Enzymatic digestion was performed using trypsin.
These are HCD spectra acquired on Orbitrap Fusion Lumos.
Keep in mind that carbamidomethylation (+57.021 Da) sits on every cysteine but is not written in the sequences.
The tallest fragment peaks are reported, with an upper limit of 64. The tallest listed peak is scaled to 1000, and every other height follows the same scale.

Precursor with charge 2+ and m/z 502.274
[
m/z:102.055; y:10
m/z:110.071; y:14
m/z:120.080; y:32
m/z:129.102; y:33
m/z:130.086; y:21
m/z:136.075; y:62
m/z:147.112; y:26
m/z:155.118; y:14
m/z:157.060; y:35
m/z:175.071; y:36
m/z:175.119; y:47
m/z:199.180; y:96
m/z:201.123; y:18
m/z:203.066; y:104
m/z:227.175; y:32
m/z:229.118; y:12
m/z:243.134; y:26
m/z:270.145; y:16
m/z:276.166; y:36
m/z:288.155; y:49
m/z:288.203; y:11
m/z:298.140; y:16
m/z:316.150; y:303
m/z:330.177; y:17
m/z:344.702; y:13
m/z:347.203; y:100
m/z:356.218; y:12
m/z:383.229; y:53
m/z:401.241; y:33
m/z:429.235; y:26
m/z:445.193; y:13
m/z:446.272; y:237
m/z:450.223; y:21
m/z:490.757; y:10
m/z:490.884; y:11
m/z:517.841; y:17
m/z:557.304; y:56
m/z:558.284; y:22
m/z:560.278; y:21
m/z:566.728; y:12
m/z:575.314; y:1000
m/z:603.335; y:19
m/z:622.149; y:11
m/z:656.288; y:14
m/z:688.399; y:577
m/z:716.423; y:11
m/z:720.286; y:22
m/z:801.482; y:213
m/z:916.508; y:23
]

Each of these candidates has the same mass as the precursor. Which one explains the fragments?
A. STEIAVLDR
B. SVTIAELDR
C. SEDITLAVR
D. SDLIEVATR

Result: D, SDLIEVATR. Matched b and y ions stand at 2 for A, 4 for B, 3 for C and 13 for D.

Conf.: 0.99
Assigned peaks: imm. E = 102.055 | a2 = 175.071 | y1 = 175.119 | int LI-CO = 199.180 | int DL-CO = 201.123 | b2 = 203.066 | int LI = 227.175 | int DL = 229.118 | int IE = 243.134 | y2 = 276.166 | a3 = 288.155 | b3-H2O = 298.140 | b3 = 316.150 | y3-NH3 = 330.177 | y6(2+) = 344.702 | y3 = 347.203 | int LIE = 356.218 | y7(2+) = 401.241 | b4 = 429.235 | y4 = 446.272 | y5-H2O = 557.304 | y5 = 575.314 | y6 = 688.399 | y7 = 801.482 | y8 = 916.508